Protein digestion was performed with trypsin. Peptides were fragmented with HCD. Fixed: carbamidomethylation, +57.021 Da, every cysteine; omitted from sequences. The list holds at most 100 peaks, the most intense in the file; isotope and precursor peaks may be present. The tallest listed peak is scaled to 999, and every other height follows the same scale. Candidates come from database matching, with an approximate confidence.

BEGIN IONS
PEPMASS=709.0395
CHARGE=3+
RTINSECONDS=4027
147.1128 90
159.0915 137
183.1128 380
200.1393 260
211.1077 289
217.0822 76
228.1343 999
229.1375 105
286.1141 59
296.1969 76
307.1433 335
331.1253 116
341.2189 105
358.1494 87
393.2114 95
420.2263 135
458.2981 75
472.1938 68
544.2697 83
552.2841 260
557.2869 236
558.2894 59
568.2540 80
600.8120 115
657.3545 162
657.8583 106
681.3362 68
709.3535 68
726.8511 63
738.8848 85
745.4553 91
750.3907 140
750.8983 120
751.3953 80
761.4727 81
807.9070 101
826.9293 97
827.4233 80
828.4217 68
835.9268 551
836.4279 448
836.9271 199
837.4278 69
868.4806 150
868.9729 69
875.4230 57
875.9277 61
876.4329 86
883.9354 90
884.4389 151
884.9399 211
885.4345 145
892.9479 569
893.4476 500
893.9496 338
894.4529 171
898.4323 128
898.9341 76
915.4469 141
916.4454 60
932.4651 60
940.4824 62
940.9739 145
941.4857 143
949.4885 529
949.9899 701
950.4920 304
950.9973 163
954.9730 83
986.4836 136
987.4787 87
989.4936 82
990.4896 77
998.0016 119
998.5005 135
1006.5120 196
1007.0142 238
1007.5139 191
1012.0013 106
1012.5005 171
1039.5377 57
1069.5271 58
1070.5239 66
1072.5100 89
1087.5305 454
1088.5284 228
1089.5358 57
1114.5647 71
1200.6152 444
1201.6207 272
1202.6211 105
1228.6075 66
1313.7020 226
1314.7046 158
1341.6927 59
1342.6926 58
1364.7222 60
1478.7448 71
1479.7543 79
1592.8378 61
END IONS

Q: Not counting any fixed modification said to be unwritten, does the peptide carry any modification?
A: Modifications to report: none.

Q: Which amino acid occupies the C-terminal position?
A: The residue is lysine (K).

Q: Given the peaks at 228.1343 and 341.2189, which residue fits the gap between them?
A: With a residue mass of 113.0841, leucine or isoleucine (L/I) matches the gap of 113.0846.

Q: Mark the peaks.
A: 147.11 = y1; 159.09 = imm W; 200.14 = a2; 211.11 = b2-NH3; 228.13 = b2; 229.14 = b2 13C; 286.11 = NGN internal; 307.14 = y2; 341.22 = b3; 358.15 = GNW internal; 420.23 = y3; 472.19 = NGNW internal; 544.27 = y9^2; 557.29 = y4; 558.29 = y4 13C; 600.81 = y10^2; 657.35 = y11^2; 657.86 = y11^2 13C; 750.39 = y12^2; 750.90 = y12^2 13C; 751.40 = y12^2 13C2; 835.93 = y14^2; 836.43 = y14^2 13C; 836.93 = y14^2 13C2; 837.43 = y14^2 13C3; 883.94 = y15-H2O^2; 884.44 = y15-NH3^2; 884.94 = y15-NH3^2 13C; 885.43 = y15-NH3^2 13C2; 892.95 = y15^2; 893.45 = y15^2 13C; 893.95 = y15^2 13C2; 894.45 = y15^2 13C3; 915.45 = y7; 916.45 = y7 13C; 940.48 = y16-H2O^2; 940.97 = y16-NH3^2; 949.49 = y16^2; 949.99 = y16^2 13C; 950.49 = y16^2 13C2; 951.00 = y16^2 13C3; 986.48 = y8; 987.48 = y8 13C; 998.00 = y17-NH3^2; 998.50 = y17-NH3^2 13C; 1006.51 = y17^2; 1007.01 = y17^2 13C; 1007.51 = y17^2 13C2; 1069.53 = y9-H2O; 1070.52 = y9-H2O 13C; 1087.53 = y9; 1088.53 = y9 13C; 1089.54 = y9 13C2; 1200.62 = y10; 1201.62 = y10 13C; 1202.62 = y10 13C2; 1313.70 = y11; 1314.70 = y11 13C

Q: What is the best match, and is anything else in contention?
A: LNLNGNWLLTASRDHLCK
Confidence: 99%
Also possible: none

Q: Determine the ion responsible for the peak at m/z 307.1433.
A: It is y2 at m/z 307.1433: the last 2 residues (CK), charge 1+.

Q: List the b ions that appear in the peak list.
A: b2 and b3.